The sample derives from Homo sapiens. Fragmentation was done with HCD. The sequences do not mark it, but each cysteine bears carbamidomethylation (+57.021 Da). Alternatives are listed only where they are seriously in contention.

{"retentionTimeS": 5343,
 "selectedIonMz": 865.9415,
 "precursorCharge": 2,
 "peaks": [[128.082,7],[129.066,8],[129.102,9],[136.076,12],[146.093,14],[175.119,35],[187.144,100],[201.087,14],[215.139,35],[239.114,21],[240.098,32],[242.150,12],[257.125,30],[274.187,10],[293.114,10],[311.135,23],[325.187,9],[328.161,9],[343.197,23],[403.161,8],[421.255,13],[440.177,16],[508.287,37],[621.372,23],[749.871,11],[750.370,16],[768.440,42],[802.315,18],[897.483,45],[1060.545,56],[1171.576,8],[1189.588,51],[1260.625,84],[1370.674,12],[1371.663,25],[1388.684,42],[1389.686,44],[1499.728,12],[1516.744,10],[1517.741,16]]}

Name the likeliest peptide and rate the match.
TLQQAEYEFLSFVR
P(correct): 0.99

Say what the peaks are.
136.076 Y immonium, 175.119 y1, 187.144 a2, 201.087 int AE, 215.139 b2, 242.150 int LQ, 257.125 int QQ, 274.187 y2, 293.114 int EY, 325.187 b3-H2O, 328.161 int QQA, 343.197 b3, 421.255 y3, 508.287 y4, 621.372 y5, 749.871 y12-H2O^2, 750.370 y12-H2O^2 13C, 768.440 y6, 897.483 y7, 1060.545 y8, 1171.576 y9-H2O, 1189.588 y9, 1260.625 y10, 1370.674 y11-H2O, 1371.663 y11-NH3, 1388.684 y11, 1389.686 y11 13C, 1499.728 y12-NH3, 1516.744 y12, 1517.741 y12 13C

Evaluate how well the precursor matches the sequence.
Calculated m/z: 865.9410; error: +0.5 ppm.

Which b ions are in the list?
b2 and b3.